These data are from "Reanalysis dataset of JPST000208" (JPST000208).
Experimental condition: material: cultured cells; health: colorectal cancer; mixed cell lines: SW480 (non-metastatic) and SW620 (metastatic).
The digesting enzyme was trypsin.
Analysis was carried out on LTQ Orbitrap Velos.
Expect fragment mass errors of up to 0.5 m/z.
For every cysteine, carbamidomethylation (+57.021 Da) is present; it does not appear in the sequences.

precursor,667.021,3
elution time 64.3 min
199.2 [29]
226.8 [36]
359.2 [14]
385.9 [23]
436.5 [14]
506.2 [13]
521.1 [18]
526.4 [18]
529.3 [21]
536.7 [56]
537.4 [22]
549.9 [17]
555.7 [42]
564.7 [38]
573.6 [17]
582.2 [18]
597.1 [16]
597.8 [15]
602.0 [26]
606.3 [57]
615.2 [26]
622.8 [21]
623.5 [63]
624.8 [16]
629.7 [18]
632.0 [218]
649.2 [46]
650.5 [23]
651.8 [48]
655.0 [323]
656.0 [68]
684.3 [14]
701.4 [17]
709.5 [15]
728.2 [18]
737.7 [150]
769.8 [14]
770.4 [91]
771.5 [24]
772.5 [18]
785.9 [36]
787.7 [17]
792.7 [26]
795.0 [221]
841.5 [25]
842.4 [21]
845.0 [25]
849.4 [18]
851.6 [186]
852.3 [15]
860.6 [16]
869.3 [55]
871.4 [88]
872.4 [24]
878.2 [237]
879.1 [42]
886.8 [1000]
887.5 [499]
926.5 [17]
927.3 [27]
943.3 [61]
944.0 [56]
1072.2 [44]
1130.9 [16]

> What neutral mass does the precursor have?
By the relation M = (m/z − 1.00728) × 3, M is 1998.041 Da.

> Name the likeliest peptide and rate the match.
IIALDGDTKNSTFSEIFK (prob. 0.99)

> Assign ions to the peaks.
| m/z | ion |
|---|---|
| 770.4 | y6+ |
| 385.9 | y6++ |
| 871.4 | y7+ |
| 536.7 | y9++ |
| 737.7 | y13++ |
| 795.0 | y14++ |
| 851.6 | y15++ |
| 886.8 | y16++ |
| 564.7 | b11++ |
| 785.9 | y14-H2O++ |
| 878.2 | y16-H2O++ |
| 199.2 | a2+ |
| 771.5 | y6+ isotope |
| 872.4 | y7+ isotope |